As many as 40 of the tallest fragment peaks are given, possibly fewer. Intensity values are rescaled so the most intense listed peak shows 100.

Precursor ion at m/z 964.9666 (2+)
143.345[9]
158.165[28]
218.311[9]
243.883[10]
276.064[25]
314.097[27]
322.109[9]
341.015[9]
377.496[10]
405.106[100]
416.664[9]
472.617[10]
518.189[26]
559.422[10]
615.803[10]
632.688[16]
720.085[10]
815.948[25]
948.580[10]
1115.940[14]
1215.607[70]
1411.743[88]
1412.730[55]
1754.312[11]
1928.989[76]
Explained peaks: 1215.607 y12, 1411.743 y14, 276.064 b2, 405.106 b3, 518.189 b4
Candidate: DC[Carbamidomethyl]EIPVPVGISVTDENGK
Confidence in the match: weak

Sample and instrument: In terms of species, the sample is from Homo sapiens. Conditions of this sample: strain: HEK293; material: nuclear extract; extract: biotinylated RNA oligonucleotide pull-down. Digestion was done with trypsin. Acquisition instrument: Q Exactive. These are deconvoluted peaks, so an ion of higher charge, the precursor included, can appear at its 1+ m/z.